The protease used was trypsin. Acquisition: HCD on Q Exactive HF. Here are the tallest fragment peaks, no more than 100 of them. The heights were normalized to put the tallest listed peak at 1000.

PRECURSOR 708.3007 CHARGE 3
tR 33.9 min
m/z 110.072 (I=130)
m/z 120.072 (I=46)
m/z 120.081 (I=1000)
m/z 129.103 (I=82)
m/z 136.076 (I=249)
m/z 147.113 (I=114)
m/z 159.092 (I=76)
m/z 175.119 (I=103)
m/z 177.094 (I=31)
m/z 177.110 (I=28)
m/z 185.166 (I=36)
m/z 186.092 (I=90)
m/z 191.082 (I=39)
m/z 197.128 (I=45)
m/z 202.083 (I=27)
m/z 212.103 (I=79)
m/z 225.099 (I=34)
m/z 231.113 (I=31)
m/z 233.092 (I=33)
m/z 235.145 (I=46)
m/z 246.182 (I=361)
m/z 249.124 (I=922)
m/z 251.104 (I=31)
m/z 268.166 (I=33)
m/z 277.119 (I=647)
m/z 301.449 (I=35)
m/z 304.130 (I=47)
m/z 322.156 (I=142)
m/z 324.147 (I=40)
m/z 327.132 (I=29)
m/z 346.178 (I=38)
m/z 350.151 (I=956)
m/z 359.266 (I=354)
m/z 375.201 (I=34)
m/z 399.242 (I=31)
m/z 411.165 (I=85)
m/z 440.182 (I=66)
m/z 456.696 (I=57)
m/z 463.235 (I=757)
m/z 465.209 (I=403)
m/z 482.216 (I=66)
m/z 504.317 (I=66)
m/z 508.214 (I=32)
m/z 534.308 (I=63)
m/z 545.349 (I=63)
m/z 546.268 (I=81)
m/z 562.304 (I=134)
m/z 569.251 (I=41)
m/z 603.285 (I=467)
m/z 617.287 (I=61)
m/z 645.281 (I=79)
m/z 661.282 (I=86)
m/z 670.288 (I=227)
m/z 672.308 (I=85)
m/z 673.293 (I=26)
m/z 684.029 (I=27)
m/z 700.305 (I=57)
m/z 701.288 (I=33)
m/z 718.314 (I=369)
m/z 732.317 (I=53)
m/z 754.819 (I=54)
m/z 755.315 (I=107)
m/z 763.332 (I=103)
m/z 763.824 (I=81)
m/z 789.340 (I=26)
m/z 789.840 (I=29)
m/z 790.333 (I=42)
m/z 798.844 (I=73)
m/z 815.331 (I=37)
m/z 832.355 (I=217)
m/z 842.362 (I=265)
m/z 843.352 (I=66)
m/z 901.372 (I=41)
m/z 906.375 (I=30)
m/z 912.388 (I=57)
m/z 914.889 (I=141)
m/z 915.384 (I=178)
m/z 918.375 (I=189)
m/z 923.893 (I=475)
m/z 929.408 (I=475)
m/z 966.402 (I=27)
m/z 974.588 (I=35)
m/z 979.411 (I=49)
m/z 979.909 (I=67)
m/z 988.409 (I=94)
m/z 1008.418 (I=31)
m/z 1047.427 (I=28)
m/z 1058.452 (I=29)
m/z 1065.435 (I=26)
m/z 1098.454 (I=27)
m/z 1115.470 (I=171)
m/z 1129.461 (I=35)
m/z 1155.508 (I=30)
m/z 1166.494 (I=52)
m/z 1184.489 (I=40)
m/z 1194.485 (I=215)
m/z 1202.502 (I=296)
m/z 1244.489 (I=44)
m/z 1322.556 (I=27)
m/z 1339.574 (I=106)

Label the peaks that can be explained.
120.081 imm(F)
249.124 a2
277.119 b2
923.893 y17(2+)
929.408 y9
603.285 y6
465.209 y9(2+)
718.314 y7
1202.502 y12
842.362 y16(2+)
136.076 imm(Y)
670.288 y13(2+)
832.355 y8
1194.485 b10
915.384 y17-NH3(2+)
1115.470 y11
914.889 y17-H2O(2+)
110.072 imm(H)
1339.574 y13
175.119 y1
763.332 y14(2+)
988.409 y18(2+)
661.282 y13-H2O(2+)
411.165 int. HSGE
546.268 y5
212.103 int. PN
159.092 imm(W)
798.844 y15(2+)
979.909 y18-NH3(2+)
482.216 int. SAWH
440.182 b3
456.696 y9-NH3(2+)
700.305 y7-H2O
912.388 y9-NH3
754.819 y14-NH3(2+)
1166.494 a10
979.411 y18-H2O(2+)
790.333 y15-NH3(2+)
901.372 b17-H2O(2+)
1184.489 y12-H2O
324.147 int. WH
815.331 y8-NH3
225.099 int. HS
375.201 y3
233.092 int. YS-H2O
701.288 y7-NH3
251.104 int. YS
1008.418 b8
1058.452 y10
789.840 y15-H2O(2+)
327.132 int. PNN(+0.98)
1047.427 b9-H2O
1098.454 y11-NH3
1065.435 b9

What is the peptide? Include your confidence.
FEYSAWHSGEPNN(+0.98)GGNAER
Posterior probability: 0.99

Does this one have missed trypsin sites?
No.

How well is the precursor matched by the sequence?
The m/z calculates to 708.2998, so the error is +1.2 ppm.

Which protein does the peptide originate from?
Ladderlectin (eslec, A0AC58JG59), residues 110 to 128.

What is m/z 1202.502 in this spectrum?
The ion y12 accounts for m/z 1202.502: the last 12 residues (SGEPNNGGNAER), charge 1+.